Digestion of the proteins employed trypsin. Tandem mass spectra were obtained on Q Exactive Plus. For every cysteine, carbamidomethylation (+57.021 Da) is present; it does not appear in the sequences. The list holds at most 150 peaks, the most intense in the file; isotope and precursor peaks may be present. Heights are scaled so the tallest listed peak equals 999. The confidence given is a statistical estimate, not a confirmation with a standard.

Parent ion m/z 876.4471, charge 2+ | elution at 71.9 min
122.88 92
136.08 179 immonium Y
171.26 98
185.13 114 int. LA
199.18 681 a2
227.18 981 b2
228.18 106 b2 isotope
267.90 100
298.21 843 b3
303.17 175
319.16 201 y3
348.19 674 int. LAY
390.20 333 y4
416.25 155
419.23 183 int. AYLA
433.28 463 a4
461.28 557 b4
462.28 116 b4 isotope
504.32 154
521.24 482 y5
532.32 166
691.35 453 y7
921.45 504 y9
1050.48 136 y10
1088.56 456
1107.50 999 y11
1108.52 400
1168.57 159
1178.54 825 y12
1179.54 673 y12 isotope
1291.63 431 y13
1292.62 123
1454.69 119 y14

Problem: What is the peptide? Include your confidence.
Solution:
1. ILAYLAGETEGIMAGDK [99%]

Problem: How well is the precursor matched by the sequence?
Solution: Theory gives m/z 876.4478; the error is then -0.9 ppm.